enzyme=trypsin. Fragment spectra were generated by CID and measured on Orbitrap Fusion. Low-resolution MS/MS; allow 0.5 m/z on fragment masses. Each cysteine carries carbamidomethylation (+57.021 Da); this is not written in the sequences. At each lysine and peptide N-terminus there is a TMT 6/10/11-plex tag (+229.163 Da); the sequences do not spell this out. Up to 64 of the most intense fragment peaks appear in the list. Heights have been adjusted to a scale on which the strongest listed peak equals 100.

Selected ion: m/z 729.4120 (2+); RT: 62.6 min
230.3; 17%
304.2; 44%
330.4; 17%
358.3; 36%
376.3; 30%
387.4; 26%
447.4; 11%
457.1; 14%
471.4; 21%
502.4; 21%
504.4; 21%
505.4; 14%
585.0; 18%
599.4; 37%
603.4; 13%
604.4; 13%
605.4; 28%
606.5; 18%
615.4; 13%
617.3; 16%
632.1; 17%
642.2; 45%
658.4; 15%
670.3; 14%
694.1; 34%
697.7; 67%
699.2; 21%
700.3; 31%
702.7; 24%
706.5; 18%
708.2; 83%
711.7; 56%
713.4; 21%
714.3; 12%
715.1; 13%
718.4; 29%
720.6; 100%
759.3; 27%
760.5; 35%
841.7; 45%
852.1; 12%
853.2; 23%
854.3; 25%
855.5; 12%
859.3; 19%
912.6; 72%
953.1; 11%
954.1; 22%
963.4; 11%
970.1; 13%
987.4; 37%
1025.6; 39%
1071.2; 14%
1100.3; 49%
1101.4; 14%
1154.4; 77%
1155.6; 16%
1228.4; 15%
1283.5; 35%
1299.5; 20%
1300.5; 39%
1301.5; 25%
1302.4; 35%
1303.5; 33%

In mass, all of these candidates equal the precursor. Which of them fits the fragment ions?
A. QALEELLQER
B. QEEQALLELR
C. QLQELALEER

Option C, QLQELALEER. b and y ions matched: 6 for A, 4 for B and 13 for C.

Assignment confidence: high
Peaks accounted for:
304.2,y2 +ER
617.3,y5 +ALE
859.3,y7 +EL
987.4,y8 +Q
1100.3,y9 +L
358.3,b1 +Q
471.4,b2 +L
599.4,b3 +Q
841.7,b5 +EL
912.6,b6 +A
1025.6,b7 +L
1154.4,b8 +E
1283.5,b9 +E
713.4,y6-NH3
330.4,a1
720.6,precursor-H2O²⁺
714.3,y6-NH3 iso1
1101.4,y9 iso1
1155.6,b8 iso1